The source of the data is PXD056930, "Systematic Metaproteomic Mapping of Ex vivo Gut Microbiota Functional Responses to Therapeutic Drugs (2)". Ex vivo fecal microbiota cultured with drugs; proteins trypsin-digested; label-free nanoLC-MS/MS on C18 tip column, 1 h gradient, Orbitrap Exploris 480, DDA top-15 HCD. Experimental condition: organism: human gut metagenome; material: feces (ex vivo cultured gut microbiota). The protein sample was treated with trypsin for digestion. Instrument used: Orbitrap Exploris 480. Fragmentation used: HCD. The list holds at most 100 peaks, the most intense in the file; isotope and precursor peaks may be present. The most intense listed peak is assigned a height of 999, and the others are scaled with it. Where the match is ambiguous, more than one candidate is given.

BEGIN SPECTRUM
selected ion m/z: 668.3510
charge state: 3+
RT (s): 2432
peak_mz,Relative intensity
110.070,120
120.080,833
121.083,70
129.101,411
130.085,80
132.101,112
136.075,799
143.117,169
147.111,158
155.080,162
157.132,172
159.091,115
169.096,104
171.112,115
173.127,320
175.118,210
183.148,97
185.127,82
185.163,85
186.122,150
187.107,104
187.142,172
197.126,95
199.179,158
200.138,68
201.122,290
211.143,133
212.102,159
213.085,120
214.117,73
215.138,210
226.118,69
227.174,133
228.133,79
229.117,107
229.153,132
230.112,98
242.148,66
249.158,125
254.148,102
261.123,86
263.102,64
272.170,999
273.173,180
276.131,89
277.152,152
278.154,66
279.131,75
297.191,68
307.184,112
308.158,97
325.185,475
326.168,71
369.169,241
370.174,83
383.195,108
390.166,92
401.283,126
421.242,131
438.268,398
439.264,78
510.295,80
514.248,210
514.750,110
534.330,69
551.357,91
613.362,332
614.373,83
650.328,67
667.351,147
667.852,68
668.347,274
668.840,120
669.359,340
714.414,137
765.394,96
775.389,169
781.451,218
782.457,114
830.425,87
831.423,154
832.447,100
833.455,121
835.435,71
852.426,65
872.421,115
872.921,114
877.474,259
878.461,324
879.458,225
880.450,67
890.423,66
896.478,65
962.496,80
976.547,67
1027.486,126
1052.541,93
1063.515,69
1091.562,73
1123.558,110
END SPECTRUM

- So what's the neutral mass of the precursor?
  The value is 2002.031 Da, the product of (m/z − 1.00728) and 3.

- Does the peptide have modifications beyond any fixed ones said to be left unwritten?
  The answer is no.

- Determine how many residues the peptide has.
  The peptide has 17 residues.

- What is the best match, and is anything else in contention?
  KTHNQGVFDVYTPDILR
Conf.: confident
Close rivals: none found

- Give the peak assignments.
  immonium H 110.07, immonium F 120.08, immonium F 13C 121.08, immonium Y 136.08, y(1) 175.12, y(5)(2+) 307.18, internal PDI 326.17, y(3) 401.28, b(9)(2+) 514.25, b(9)(2+) 13C 514.75, y(5) 613.36, prec(3+) 668.35, y(6) 714.41, b(7) 765.39, y(7) 877.47, y(8) 976.55, b(9) 1027.49, y(9) 1091.56

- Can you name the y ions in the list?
  y1, y3, y5, y6, y7, y8 and y9.

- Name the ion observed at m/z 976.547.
  mz=976.547; ion=y(8); description=the last 8 residues (VYTPDILR), charge 1+

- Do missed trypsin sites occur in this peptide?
  Number missed: 1, directly after K1.